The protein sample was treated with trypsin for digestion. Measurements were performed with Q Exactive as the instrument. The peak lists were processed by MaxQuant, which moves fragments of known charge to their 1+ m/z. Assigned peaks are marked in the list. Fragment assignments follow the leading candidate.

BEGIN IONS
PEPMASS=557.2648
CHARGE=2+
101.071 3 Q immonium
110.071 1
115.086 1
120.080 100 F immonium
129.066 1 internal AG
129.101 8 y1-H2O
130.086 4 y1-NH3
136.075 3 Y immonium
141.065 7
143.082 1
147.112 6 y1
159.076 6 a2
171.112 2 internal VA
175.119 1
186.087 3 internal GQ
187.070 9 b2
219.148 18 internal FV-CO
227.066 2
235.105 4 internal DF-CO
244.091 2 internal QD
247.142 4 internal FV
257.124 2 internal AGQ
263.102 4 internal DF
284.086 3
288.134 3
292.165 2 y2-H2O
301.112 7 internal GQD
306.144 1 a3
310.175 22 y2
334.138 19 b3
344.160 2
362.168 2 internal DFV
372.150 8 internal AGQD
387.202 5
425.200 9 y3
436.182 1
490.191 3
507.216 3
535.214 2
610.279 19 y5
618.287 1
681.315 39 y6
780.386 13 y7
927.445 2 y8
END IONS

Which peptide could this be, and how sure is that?
ADFVAGQDYK
How sure: 0.99

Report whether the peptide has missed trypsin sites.
The peptide contains none.

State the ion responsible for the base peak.
m/z 120.080 is due to F immonium, that is, the immonium ion of phenylalanine.

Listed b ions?
b2 and b3.